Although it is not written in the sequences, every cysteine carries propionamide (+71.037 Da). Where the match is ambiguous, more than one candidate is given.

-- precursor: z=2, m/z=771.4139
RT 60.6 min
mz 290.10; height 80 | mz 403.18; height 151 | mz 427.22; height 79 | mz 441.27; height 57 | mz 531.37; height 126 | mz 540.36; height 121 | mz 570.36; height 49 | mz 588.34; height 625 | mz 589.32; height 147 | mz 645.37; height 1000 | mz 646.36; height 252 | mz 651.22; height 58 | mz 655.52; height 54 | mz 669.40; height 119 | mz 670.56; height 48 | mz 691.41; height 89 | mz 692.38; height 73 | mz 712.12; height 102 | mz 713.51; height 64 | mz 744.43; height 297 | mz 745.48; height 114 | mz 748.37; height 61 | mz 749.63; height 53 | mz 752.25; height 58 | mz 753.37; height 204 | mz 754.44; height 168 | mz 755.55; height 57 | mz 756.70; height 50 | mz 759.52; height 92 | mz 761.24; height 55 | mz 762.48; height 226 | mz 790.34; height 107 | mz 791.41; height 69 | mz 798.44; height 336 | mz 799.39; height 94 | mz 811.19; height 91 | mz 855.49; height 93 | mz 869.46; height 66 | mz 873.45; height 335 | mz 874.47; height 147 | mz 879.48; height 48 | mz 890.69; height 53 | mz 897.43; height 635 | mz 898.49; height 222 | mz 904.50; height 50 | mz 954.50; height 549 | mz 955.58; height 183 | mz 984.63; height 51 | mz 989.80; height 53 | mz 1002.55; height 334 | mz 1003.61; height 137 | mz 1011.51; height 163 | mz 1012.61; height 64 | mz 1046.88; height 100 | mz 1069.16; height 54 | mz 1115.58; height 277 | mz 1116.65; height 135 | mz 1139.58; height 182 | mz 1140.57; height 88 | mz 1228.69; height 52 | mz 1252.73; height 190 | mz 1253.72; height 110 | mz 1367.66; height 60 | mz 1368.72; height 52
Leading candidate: VDVILEEVGGQLDR, probability 0.99
Modified residues: none
Error: +2.3 ppm
Intensity explained: 82%
Backbone bonds with an ion: 11 of 13
Residues whose order the peaks leave open: V1-V3
What each peak is: y2 = 290.10 | y3 = 403.18 | b4 = 427.22 | y4 = 531.37 | b5 = 540.36 | y5-18 = 570.36 | y5 = 588.34 | y5 isotope = 589.32 | y6 = 645.37 | y6 isotope = 646.36 | y12-18(2+) = 655.52 | b6 = 669.40 | b6 isotope = 670.56 | y7 = 744.43 | y7 isotope = 745.48 | p-18(2+) = 762.48 | b7 = 798.44 | b7 isotope = 799.39 | y8-18 = 855.49 | a8 = 869.46 | y8 = 873.45 | y8 isotope = 874.47 | b8-18 = 879.48 | b8 = 897.43 | b8 isotope = 898.49 | b9 = 954.50 | b9 isotope = 955.58 | y9-18 = 984.63 | y9 = 1002.55 | y9 isotope = 1003.61 | b10 = 1011.51 | b10 isotope = 1012.61 | y10 = 1115.58 | y10 isotope = 1116.65 | b11 = 1139.58 | b11 isotope = 1140.57 | y11 = 1228.69 | b12 = 1252.73 | b12 isotope = 1253.72 | b13 = 1367.66 | b13 isotope = 1368.72

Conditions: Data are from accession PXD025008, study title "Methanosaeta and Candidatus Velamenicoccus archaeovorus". The sample: run type: fraction series; organism: Methanosaeta and Candidatus Velamenicoccus archaeovorus (enrichment culture); material: cells; medium: methanogenic medium with limonene as carbon source; fraction: gel slice 02. Proteolysis: trypsin. MS instrument: LTQ Orbitrap Velos | fragmentation: CID. MS2 resolution: low (0.5 m/z tolerance).